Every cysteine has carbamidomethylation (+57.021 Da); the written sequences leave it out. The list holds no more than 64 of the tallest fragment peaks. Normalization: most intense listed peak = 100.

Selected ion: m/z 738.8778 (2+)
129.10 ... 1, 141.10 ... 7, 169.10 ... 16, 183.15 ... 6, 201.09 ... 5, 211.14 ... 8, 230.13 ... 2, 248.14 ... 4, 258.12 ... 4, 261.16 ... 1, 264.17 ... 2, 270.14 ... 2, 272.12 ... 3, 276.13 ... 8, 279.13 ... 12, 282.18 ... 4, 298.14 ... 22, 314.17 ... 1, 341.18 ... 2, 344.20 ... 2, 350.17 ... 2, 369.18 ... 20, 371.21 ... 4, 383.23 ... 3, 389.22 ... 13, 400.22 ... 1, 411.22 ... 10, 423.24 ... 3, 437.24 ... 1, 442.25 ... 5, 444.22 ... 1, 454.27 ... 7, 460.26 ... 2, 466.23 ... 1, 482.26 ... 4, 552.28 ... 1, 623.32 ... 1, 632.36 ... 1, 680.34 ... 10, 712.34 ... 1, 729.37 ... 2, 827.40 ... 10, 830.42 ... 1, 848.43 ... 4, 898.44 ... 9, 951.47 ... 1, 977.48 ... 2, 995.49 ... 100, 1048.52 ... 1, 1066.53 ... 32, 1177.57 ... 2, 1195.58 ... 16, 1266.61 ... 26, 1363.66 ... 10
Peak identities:
423.24 y3 +RTF
552.28 y4 +E
623.32 y5 +A
680.34 y6 +G
827.40 y7 +F
898.44 y8 +A
995.49 y9 +P
1066.53 y10 +A
1195.58 y11 +E
1266.61 y12 +A
1363.66 y13 +P
211.14 b2 +LP
282.18 b3 +A
411.22 b4 +E
482.26 b5 +A
977.48 y9-H2O
1048.52 y10-H2O
1177.57 y11-H2O
264.17 b3-H2O
183.15 a2
383.23 a4
454.27 a5
141.10 int. PA-CO
169.10 int. PA
201.09 int. AE
272.12 int. AEA
276.13 int. AFG
298.14 int. PAE
369.18 int. PAEA
444.22 int. PAFGA
466.23 int. PAEAP
Sequence: LPAEAPAFGAERTF
Chance of being right: 0.99
Formula: C68H101N17O20
Theoretical neutral mass: 1475.7409 Da
Precursor error: +0.1 ppm
Explained intensity: 83%
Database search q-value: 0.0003
Protein match: Regulator of chromosome condensation (ran-3, Q18211)
Location: 424-437
Species: Caenorhabditis elegans
Observed mass: 1475.741 Da

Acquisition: Material from Caenorhabditis elegans was analysed. Conditions of this sample: strain: syp-4::ha(ie29); gfp::cosa-1(meIs8); genotype: HA-tagged SYP-4, GFP-tagged COSA-1; material: meiotic nuclei from germline; time: young adult (48 hours after L1); medium: peptone-enriched nematode growth medium with E. coli OP50; treatment: bait: anti-HA antibody (SYP-4::HA); extract: anti-HA immunoprecipitation, in-gel digestion. The protease here was chymotrypsin.